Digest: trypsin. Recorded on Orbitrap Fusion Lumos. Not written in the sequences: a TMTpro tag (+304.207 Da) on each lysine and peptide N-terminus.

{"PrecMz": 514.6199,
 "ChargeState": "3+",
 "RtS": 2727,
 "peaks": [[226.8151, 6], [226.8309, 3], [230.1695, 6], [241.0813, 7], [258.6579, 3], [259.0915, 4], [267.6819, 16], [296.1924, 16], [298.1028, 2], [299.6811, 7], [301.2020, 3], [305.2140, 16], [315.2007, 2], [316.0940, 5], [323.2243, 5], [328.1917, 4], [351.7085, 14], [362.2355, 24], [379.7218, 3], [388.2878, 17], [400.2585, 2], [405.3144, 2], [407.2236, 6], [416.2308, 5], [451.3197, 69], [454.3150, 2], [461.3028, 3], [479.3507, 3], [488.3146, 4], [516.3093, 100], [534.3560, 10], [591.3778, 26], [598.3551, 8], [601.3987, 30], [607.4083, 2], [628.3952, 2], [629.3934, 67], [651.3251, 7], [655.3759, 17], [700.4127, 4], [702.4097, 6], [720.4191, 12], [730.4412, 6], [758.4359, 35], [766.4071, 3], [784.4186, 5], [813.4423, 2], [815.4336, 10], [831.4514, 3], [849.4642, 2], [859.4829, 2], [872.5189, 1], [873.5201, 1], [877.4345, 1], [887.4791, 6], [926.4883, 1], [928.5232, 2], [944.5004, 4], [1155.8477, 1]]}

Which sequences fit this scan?
GPGLEEGM(+15.99)K, probability 0.99

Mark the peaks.
- internal-EE-H2O, 241.0813
- internal-EE, 259.0915
- y2-CH4SO²⁺, 267.6819
- y3-CH4SO²⁺, 296.1924
- y2²⁺, 299.6811
- intact tag, 305.2140
- y3²⁺, 328.1917
- b1, 362.2355
- y1, 451.3197
- a3, 488.3146
- b3, 516.3093
- y2-CH4SO, 534.3560
- y3-CH4SO, 591.3778
- y2, 598.3551
- a4, 601.3987
- b4, 629.3934
- y3, 655.3759
- y4-CH4SO, 720.4191
- a5, 730.4412
- b5, 758.4359
- y4-H2O, 766.4071
- y4, 784.4186
- y5-CH4SO, 849.4642
- a6, 859.4829
- b6, 887.4791
- b7-H2O, 926.4883
- b7, 944.5004

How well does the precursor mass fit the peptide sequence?
The computed m/z is 514.6212; the error is therefore -2.4 ppm.

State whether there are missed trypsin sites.
It has none.